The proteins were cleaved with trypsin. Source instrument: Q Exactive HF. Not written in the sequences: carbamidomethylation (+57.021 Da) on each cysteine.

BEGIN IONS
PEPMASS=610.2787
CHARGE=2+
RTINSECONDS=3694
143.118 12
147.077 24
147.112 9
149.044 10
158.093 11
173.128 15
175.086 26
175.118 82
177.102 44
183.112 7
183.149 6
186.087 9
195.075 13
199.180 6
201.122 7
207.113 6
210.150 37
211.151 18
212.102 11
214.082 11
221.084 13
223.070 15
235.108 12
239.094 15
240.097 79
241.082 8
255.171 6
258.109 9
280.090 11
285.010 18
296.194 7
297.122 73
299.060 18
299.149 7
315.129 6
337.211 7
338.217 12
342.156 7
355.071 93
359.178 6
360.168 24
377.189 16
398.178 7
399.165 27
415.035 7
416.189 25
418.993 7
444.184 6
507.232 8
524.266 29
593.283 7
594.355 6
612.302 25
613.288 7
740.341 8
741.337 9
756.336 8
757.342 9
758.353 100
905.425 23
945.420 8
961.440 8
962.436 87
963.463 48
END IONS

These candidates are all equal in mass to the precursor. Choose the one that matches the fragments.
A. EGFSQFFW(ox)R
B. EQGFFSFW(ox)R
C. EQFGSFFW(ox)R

B fits best.

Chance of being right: 90%
Peak assignments: 158.093 y1-NH3+, 175.118 y1+, 186.087 internal QG, 207.113 internal FS-CO, 235.108 internal FS, 240.097 b2-H2O+, 241.082 b2-NH3+, 258.109 b2+, 297.122 b3-H2O+, 315.129 b3+, 359.178 y2-H2O+, 360.168 y2-NH3+, 377.189 y2+, 444.184 b4-H2O+, 507.232 y3-NH3+, 524.266 y3+, 593.283 y4-H2O+, 740.341 y5-H2O+, 741.337 y5-NH3+, 758.353 y5+, 905.425 y6+, 945.420 y7-NH3+, 962.436 y7+